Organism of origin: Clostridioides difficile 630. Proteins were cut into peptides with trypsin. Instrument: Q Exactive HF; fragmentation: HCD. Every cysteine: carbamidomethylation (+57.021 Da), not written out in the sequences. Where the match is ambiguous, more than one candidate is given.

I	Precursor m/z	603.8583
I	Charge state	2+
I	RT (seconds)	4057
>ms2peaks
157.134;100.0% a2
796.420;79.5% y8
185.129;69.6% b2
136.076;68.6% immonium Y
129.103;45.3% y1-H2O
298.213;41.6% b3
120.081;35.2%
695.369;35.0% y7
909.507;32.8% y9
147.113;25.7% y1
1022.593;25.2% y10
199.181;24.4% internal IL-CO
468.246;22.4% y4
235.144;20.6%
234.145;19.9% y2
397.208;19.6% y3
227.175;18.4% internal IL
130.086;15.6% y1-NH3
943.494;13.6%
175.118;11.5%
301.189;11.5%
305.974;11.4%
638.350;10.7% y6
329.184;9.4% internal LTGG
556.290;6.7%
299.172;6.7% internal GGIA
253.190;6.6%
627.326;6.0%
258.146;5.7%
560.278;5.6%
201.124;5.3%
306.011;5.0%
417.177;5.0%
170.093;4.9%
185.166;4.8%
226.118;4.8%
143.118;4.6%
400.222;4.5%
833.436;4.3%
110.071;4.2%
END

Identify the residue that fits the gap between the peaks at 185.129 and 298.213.
Spacing 113.084 -> leucine or isoleucine (L/I), residue mass 113.084.

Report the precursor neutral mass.
Taking the proton mass 1.00728 off the m/z and then multiplying by 2 gives 1205.702 Da.

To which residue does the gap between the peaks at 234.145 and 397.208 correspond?
The observed gap, 163.063, agrees with the residue mass of tyrosine (Y), 163.063.

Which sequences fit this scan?
AILLTGGIAYSK (99%)

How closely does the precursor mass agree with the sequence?
Theoretical m/z = 603.8583, thus error = +0.1 ppm.